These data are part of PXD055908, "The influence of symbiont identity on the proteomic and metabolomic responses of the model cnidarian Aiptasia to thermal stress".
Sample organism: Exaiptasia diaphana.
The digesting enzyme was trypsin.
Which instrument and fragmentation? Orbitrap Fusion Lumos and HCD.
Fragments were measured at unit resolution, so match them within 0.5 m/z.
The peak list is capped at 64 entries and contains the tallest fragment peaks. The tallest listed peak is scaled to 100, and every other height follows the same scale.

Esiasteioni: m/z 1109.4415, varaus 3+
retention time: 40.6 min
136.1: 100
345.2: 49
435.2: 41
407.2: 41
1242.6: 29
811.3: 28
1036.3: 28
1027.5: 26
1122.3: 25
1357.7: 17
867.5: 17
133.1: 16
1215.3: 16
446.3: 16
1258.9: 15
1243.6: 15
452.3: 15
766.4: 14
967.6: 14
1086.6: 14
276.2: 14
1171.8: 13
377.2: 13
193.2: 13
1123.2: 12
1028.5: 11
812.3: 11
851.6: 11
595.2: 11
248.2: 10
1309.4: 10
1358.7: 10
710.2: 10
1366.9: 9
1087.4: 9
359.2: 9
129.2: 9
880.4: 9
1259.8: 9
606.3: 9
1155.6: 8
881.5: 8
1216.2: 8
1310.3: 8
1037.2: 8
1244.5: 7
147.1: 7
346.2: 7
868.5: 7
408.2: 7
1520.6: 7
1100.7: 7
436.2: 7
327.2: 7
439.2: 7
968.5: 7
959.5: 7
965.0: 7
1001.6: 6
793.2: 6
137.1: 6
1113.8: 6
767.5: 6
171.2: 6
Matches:
#1 C[+39.9949]AGYC[+57.0215]DTSSVATHGDKLYDSQC[+57.0215]TC[+57.0215]C[+57.0215]TPTK, 70%
Assignments: 129.2 y1-H2O, 136.1 Y immonium, 147.1 y1, 248.2 y2, 327.2 y3-H2O, 345.2 y3, 407.2 a4, 435.2 b4, 436.2 b4 isotope, 446.3 y4, 595.2 b5, 606.3 y5, 710.2 b6, 766.4 y6, 767.5 y6 isotope, 793.2 b7-H2O, 811.3 b7, 812.3 b7 isotope, 867.5 y7, 868.5 y7 isotope, 880.4 b8-H2O, 965.0 y25+++, 967.6 y16++, 1027.5 y8, 1028.5 y8 isotope, 1036.3 y17++, 1086.6 y18++ or b20++, 1122.3 y19++, 1155.6 y9, 1171.8 y20++, 1215.3 y21++, 1242.6 y10, 1243.6 y10 isotope, 1258.9 y22++, 1309.4 y23++, 1357.7 y11 or y24-H2O++, 1366.9 y24++, 1520.6 y12